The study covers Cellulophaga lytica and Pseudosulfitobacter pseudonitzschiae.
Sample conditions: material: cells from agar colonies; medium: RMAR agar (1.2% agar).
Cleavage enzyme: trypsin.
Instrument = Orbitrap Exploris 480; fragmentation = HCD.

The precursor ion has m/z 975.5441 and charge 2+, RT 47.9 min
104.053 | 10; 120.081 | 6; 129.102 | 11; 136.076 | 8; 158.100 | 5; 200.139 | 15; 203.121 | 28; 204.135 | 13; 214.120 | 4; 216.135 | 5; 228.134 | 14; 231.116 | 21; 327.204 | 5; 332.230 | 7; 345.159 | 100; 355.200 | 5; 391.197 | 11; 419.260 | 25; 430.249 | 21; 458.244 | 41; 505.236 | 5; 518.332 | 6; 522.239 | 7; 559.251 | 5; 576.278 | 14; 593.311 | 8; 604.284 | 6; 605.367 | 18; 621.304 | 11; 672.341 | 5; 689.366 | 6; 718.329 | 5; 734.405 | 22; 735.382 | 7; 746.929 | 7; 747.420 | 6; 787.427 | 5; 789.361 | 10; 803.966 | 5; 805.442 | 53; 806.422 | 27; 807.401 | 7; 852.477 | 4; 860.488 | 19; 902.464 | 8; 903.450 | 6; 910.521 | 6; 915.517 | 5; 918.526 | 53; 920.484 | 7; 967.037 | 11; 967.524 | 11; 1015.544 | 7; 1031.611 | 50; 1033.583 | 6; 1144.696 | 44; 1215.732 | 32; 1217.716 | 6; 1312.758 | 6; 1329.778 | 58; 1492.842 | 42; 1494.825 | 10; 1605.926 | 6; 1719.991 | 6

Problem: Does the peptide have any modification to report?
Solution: No reportable modification.

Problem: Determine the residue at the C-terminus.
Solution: It is lysine (K).

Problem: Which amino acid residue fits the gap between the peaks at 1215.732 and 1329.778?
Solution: Peak-to-peak difference 114.046; matches asparagine (N), residue mass 114.043.

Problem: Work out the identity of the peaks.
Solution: 204.135 = y2 | 332.230 = y3 | 419.260 = y4 | 518.332 = y5 | 605.367 = y6 | 734.405 = y7 | 805.442 = y8 | 918.526 = y9 | 1031.611 = y10 | 1144.696 = y11 | 1215.732 = y12 | 1329.778 = y13 | 1492.842 = y14 | 746.929 = y14(2+) | 1605.926 = y15 | 860.488 = y16(2+) | 231.116 = b2 | 345.159 = b3 | 458.244 = b4 | 621.304 = b5 | 129.102 = y1-H2O | 787.427 = y8-H2O | 1312.758 = y13-NH3 | 604.284 = b5-NH3 | 718.329 = b6-NH3 | 789.361 = b7-NH3 | 203.121 = a2 | 430.249 = a4 | 593.311 = a5 | 967.037 = parent-NH3(2+) | 200.139 = internal NL-CO | 214.120 = internal VN | 216.135 = internal SK | 228.134 = internal NL | 327.204 = internal VNL | 391.197 = internal NLY | 104.053 = Imm-M | 136.076 = Imm-Y

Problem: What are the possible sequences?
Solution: MVNLYNALLLAESVSKGK
Chance of being right: 99%

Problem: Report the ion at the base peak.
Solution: The identity of the m/z 345.159 peak is b3: the first 3 residues (MVN), charge 1+.

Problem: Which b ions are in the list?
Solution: b2, b3, b4 and b5.